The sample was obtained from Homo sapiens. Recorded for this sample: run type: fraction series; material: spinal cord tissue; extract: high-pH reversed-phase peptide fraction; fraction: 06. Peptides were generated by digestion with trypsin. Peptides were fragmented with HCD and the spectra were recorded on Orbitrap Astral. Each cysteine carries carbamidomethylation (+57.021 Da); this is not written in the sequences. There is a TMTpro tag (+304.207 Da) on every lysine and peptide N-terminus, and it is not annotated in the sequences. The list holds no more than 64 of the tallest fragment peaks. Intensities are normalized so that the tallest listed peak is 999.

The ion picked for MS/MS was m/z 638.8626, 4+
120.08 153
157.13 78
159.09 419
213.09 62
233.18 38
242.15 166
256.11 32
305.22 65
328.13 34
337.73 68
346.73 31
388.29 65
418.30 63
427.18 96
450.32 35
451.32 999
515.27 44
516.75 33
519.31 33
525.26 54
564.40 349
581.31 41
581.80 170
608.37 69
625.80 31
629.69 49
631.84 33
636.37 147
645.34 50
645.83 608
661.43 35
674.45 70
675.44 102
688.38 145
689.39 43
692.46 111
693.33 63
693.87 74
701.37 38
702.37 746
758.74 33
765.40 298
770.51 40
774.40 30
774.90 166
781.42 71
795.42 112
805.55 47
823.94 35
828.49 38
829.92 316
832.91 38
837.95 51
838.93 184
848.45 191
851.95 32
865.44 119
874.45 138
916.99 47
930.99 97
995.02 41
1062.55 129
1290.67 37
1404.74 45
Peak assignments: 451.32 y1 +K; 564.40 y2 +L; 692.46 y3 +Q; 346.73 y3(2+); 805.55 y4 +L; 693.33 b4; 525.26 b7(2+) +REA; 581.80 b8(2+) +L; 1290.67 b9 +Q; 645.83 b9(2+); 702.37 b10(2+) +L; 795.42 b11(2+) +W; 838.93 b12(2+) +S; 874.45 b13(2+) +A; 930.99 b14(2+) +L; 995.02 b15(2+) +Q; 674.45 y3-H2O; 675.44 y3-NH3; 516.75 b7-NH3(2+); 693.87 b10-NH3(2+); 829.92 b12-H2O(2+); 865.44 b13-H2O(2+); 242.15 internal-LQ; 159.09 immonium W; 305.22 cleaved tag
Proposed peptides:
#1 ESGDREALQLWSALQLK	0.99
Modified residues: only the fixed ones | Elemental formula: C101[13C]14H188N26[15N]4O34 | Mass error: -1.7 ppm | Backbone bonds with an ion: 11 of 16 | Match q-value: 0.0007 | Species: Homo sapiens | Observed mass: 2551.421 Da | Order taken from the database: E1-D4, R5-A7